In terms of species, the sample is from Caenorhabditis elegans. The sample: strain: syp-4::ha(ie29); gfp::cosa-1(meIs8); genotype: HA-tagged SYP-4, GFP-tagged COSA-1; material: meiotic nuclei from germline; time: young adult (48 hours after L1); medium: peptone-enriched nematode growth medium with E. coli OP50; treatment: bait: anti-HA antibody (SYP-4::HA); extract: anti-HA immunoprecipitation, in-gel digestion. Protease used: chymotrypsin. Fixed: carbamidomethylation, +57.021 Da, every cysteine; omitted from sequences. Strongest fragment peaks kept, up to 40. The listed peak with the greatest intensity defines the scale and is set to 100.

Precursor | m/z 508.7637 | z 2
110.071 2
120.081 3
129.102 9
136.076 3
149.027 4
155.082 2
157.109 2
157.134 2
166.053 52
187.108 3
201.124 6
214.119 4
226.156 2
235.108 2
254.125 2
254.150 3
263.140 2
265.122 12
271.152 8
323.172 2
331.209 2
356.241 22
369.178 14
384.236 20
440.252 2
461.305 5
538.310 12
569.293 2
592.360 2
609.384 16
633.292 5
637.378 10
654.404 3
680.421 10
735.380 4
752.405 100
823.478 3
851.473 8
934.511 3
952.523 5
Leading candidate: RNIPGVDVM(ox)
Match probability: 0.99
Other contenders: none
PTMs: oxidation on M9
Elemental formula: C42H73N13O14S
Precursor mass error: +0.8 ppm
Intensity explained: 81%
Backbone bonds with an ion: 6 of 8
Protein's organism: Caenorhabditis elegans
Specificity: one end was not made by the enzyme
Labelled peaks: [(155.08, "internal PG"), (166.05, "y1"), (201.12, "y2-CH4SO"), (254.13, "b2-NH3"), (254.15, "internal PGV"), (265.12, "y2"), (271.15, "b2"), (356.24, "a3"), (369.18, "internal PGVD"), (384.24, "b3"), (538.31, "b5"), (569.29, "y6-CH4SO"), (609.38, "a6"), (633.29, "y6"), (637.38, "b6"), (735.38, "b7-NH3"), (752.41, "b7"), (823.48, "a8"), (851.47, "b8")]